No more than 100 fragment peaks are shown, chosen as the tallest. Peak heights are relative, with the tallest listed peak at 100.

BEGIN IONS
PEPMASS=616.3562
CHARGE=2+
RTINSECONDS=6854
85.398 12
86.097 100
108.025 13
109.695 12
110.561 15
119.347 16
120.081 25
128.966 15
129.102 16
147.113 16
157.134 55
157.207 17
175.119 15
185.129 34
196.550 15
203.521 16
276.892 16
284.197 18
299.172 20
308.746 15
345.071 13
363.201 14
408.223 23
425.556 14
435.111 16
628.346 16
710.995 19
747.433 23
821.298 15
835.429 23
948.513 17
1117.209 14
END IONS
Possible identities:
  ALVLNALENFK (prob. 0.99)
Elemental formula: C57H94N14O16
Matched intensity: 52%
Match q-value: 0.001
Precursor neutral mass: 1230.698 Da
Peak annotations: 86.10 (L/I immonium), 120.08 (F immonium), 129.10 (y1-H2O), 147.11 (y1), 157.13 (a2), 185.13 (b2), 284.20 (b3), 299.17 (int(LNA)), 408.22 (y3), 835.43 (y7), 948.51 (y8)

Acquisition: Sample source (organism): Sparus aurata. Sample details: material: liver; trial: overcrowding; time: 54 days. The peptides result from digestion with trypsin. Spectra were acquired on Q Exactive.